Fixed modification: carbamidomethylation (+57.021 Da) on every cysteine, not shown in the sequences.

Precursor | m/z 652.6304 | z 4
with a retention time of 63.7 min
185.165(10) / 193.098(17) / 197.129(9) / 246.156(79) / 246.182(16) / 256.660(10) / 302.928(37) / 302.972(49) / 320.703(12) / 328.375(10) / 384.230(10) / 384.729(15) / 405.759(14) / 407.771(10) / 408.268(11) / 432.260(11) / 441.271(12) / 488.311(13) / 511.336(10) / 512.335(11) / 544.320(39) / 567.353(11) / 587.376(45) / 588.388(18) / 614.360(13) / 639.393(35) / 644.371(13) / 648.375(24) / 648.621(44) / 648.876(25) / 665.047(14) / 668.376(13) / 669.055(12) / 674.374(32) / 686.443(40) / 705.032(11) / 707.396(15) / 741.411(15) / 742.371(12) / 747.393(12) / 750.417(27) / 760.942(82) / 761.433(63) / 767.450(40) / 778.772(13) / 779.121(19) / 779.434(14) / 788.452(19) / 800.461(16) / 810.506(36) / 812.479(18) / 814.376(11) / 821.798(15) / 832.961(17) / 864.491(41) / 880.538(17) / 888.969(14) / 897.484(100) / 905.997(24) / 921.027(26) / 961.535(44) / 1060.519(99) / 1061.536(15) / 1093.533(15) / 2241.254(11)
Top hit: LRQLQQLQQLRDSGEKVVEIVK
Match confidence: 99%
PTMs: none; Theoretical neutral mass: 2606.4868 Da; Error: +2.2 ppm; Intensity explained: 51%; Bonds covered: 13 of 21; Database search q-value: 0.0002; From protein: U4/U6.U5 tri-snRNP-associated protein 1 (SART1, O43290); Neutral mass: 2606.492 Da
Peak identities:
| m/z | ion |
|---|---|
| 897.484 | b15++ |
| 760.942 | b12++ |
| 587.376 | y5 |
| 648.621 | precursor-NH3++++ isotope |
| 961.535 | b16++ |
| 864.491 | y15++ |
| 686.443 | y6 |
| 767.450 | b6 |
| 544.320 | y10++ |
| 639.393 | b5 |
| 674.374 | b17+++ |
| 750.417 | b19+++ |
| 921.027 | y16++ |
| 648.876 | precursor-NH3++++ 2nd isotope |
| 648.375 | precursor-NH3++++ |
| 832.961 | b14++ |
| 880.538 | b7 |
| 246.182 | y2 |
| 800.461 | y14++ |
| 707.396 | b18+++ |
| 888.969 | b15-NH3++ |
| 488.311 | y4 |
| 614.360 | y16+++ |
| 441.271 | VVEI internal |
| 432.260 | b7-NH3++ |
| 511.336 | b4 |
| 384.230 | b6++ |
| 407.771 | y7++ |

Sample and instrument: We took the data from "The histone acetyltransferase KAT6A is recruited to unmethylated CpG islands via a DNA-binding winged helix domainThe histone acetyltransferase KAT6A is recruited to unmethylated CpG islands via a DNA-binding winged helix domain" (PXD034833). The specimen is from Homo sapiens. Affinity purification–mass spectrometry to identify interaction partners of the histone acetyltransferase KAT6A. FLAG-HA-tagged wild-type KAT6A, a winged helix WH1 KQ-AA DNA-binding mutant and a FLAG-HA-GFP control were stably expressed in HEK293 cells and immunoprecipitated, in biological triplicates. Conditions of this sample: strain: HEK293; material: cells; extract: FLAG immunoprecipitation. The proteins had been digested by trypsin. Spectra were recorded on Q Exactive HF using HCD fragmentation.